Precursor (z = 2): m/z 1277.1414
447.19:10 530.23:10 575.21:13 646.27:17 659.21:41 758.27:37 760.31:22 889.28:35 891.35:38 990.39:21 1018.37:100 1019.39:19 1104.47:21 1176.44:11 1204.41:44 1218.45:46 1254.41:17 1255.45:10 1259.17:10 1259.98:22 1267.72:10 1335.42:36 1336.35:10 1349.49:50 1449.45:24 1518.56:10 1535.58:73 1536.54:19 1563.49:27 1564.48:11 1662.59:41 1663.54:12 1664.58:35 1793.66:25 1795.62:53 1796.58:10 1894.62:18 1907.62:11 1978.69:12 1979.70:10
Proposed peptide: [+229.1629]-SVNEVMEWMNNVMNAQAK[+229.1629], probability 99%
Calculated monoisotopic mass: 2552.2591 Da; Share of listed intensity explained: 94%; Bond coverage: 14 of 17; Protein match: Heat shock protein 105 kDa (HSPH1, Q92598); Protein positions: 754-771; Observed mass: 2552.268 Da; Residues whose order the peaks leave open: S1-N3, A17-K18
Fragment assignments: {"y2": 447.19, "b3": 530.23, "y3": 575.21, "y4": 646.27, "b4": 659.21, "b5": 758.27, "y5": 760.31, "b6": 889.28, "y6": 891.35, "y7": 990.39, "b7": 1018.37, "b7 isotope": 1019.39, "y8": 1104.47, "a8": 1176.44, "b8": 1204.41, "y9": 1218.45, "precursor-H2O^2+": 1267.72, "b9": 1335.42, "b9 isotope": 1336.35, "y10": 1349.49, "b10": 1449.45, "y11-NH3": 1518.56, "y11": 1535.58, "y11 isotope": 1536.54, "b11": 1563.49, "b11 isotope": 1564.48, "b12": 1662.59, "b12 isotope": 1663.54, "y12": 1664.58, "b13": 1793.66, "y13": 1795.62, "y13 isotope": 1796.58, "y14": 1894.62, "b14": 1907.62, "b15": 1978.69, "b15 isotope": 1979.70}

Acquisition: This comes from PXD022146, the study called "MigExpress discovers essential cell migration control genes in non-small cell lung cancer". organism=Homo sapiens. Conditions of this sample: material: cultured cells (cell lysate); medium: RPMI with 10% FBS. Digestion protease: trypsin. Instrument: Orbitrap Fusion Lumos, CID. Expect fragment mass errors of up to 0.5 m/z.